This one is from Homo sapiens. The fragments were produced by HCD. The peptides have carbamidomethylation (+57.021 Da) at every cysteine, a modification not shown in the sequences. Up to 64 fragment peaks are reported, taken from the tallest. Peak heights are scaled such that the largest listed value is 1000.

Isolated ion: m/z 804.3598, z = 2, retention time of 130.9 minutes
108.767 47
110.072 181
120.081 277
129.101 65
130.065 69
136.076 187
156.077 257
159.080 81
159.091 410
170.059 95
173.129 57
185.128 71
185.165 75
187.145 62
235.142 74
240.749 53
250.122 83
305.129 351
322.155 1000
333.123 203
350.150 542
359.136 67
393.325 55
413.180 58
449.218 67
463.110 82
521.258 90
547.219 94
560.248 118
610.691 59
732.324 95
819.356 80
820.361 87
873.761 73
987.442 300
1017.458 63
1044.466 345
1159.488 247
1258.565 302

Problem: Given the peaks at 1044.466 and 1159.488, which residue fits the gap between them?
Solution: A difference of 115.022 is observed; it matches aspartate (D), residue mass 115.027.

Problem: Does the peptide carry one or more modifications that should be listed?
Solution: No modification to report.

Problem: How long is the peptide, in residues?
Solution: 14 residues in total.

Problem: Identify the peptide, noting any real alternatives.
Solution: {"WYVDGPASTAFQEH": "confident, 99%"}

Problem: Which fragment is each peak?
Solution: a2 322.155 | b2 350.150 | imm. W 159.091 | y10 1044.466 | y12 1258.565 | y9 987.442 | imm. F 120.081 | y1 156.077 | y11 1159.488 | imm. Y 136.076 | imm. H 110.072 | y4 560.248 | y6 732.324 | y7 819.356 | b3 449.218 | y3 413.180

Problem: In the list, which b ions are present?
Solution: b2 and b3.

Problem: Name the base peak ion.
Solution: The ion a2 accounts for m/z 322.155: the first 2 residues (WY), charge 1+, minus CO.

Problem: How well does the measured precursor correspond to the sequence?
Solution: The error is -0.1 ppm relative to the theoretical m/z of 804.3599.

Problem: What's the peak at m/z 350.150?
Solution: m/z 350.150 is due to b2, that is, the first 2 residues (WY), charge 1+.